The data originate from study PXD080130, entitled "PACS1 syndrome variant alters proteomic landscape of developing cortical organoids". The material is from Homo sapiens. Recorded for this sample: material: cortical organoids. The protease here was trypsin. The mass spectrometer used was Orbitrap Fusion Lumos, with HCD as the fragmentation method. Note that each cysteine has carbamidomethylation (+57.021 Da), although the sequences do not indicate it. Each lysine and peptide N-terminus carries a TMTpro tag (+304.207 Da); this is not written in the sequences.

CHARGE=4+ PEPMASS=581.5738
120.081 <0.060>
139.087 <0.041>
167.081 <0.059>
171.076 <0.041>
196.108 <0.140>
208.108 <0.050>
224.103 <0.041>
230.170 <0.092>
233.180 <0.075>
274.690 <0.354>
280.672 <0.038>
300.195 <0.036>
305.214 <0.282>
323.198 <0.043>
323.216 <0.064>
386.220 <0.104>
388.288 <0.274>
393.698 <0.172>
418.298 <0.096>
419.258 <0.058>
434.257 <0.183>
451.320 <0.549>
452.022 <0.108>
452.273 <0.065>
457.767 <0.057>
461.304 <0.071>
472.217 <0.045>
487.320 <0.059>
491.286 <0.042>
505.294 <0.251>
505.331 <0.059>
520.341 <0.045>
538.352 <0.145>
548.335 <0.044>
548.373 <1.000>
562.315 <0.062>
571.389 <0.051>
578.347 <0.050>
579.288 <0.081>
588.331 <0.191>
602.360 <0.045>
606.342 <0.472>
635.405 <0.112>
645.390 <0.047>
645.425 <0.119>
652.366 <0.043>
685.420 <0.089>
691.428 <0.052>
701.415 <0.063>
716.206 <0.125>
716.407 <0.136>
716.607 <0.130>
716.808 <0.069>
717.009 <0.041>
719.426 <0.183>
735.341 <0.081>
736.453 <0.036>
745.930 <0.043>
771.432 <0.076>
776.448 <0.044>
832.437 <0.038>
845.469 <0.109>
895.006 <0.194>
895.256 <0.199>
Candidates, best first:
#1 EATLGS(+79.97)PKDTSPK | high
#2 EATLGSPKDT(+79.97)SPK | very low
These differ only in where the modification sits.
Modified residues: phosphorylation on S6
Chemical formula: C80[13C]21H171N18[15N]6O34P
Monoisotopic mass: 2322.2654 Da
Cleavages seen: 9 of 12
From protein: Ankyrin-2 (ANK2, Q01484)
Position in protein: 2310-2322
Organism: Homo sapiens
Observed mass: 2322.266 Da
Matched peaks (first sequence):
120.081 <0.060> (none)
139.087 <0.041> (none)
167.081 <0.059> (none)
171.076 <0.041> (none)
196.108 <0.140> (none)
208.108 <0.050> (none)
224.103 <0.041> (none)
230.170 <0.092> (none)
233.180 <0.075> (none)
274.690 <0.354> (y2(2+))
280.672 <0.038> (none)
300.195 <0.036> (none)
305.214 <0.282> (whole tag)
323.198 <0.043> (none)
323.216 <0.064> (none)
386.220 <0.104> (none)
388.288 <0.274> (none)
393.698 <0.172> (none)
418.298 <0.096> (none)
419.258 <0.058> (none)
434.257 <0.183> (b1)
451.320 <0.549> (y1)
452.022 <0.108> (none)
452.273 <0.065> (none)
457.767 <0.057> (none)
461.304 <0.071> (none)
472.217 <0.045> (none)
487.320 <0.059> (none)
491.286 <0.042> (none)
505.294 <0.251> (b2)
505.331 <0.059> (none)
520.341 <0.045> (int KD-28)
538.352 <0.145> (none)
548.335 <0.044> (int KD)
548.373 <1.000> (y2)
562.315 <0.062> (none)
571.389 <0.051> (none)
578.347 <0.050> (a3)
579.288 <0.081> (none)
588.331 <0.191> (b3-18)
602.360 <0.045> (none)
606.342 <0.472> (b3)
635.405 <0.112> (y3)
645.390 <0.047> (int PKD)
645.425 <0.119> (none)
652.366 <0.043> (none)
685.420 <0.089> (none)
691.428 <0.052> (a4)
701.415 <0.063> (b4-18)
716.206 <0.125> (none)
716.407 <0.136> (none)
716.607 <0.130> (none)
716.808 <0.069> (none)
717.009 <0.041> (none)
719.426 <0.183> (b4)
735.341 <0.081> (none)
736.453 <0.036> (y4)
745.930 <0.043> (none)
771.432 <0.076> (none)
776.448 <0.044> (b5)
832.437 <0.038> (none)
845.469 <0.109> (b6-98)
895.006 <0.194> (none)
895.256 <0.199> (none)